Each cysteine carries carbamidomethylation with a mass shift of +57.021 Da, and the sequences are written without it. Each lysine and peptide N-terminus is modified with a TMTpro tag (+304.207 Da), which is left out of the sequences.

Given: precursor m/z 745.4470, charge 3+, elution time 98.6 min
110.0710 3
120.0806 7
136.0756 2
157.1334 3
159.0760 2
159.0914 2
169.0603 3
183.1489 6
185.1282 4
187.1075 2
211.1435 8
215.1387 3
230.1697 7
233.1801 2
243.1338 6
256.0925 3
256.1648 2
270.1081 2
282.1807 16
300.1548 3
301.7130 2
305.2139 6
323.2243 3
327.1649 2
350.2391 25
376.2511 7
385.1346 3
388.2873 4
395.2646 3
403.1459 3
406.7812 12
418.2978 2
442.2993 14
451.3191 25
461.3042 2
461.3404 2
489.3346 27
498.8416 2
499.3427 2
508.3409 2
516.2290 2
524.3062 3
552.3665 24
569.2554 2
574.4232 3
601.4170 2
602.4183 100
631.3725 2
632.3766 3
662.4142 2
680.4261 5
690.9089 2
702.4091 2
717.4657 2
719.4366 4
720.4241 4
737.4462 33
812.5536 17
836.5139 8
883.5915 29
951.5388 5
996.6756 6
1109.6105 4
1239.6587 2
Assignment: ALIPLALEGTDVGQTK (0.99)
Modified residues: only the fixed ones | Elemental formula: C88[13C]14H174N20[15N]4O30 | Theoretical neutral mass: 2233.3179 Da | Error: +0.6 ppm | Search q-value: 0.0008 | From protein: Protein unc-45 homolog A (UNC45A, Q9H3U1) | Observed mass: 2233.319 Da | Order taken from the database: P4-L5, G9-T10
Matched peaks: y1 451.32, y2 552.37, y3 680.43, y4 737.45, y5 836.51, y6 951.54, y8 1109.61, b1 376.25, b2 489.33, b3 602.42, b5 812.55, b6 883.59, b7 996.68, y3-H2O 662.41, y4-H2O 719.44, y4-NH3 720.42, a2 461.34, a3 574.42, LA-CO internal 157.13, GT internal 159.08, IP-CO internal 183.15, LA internal 185.13, IP internal 211.14, LE-CO internal 215.14, LE internal 243.13, PLA internal 282.18, LEG internal 300.15, IPLA internal 395.26, EGTD internal 403.15, PLALE internal 524.31, tag ion 305.21

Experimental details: Source organism: Homo sapiens. Cleaved with trypsin. Fragmentation was carried out by HCD, with Orbitrap Exploris 480 as the instrument.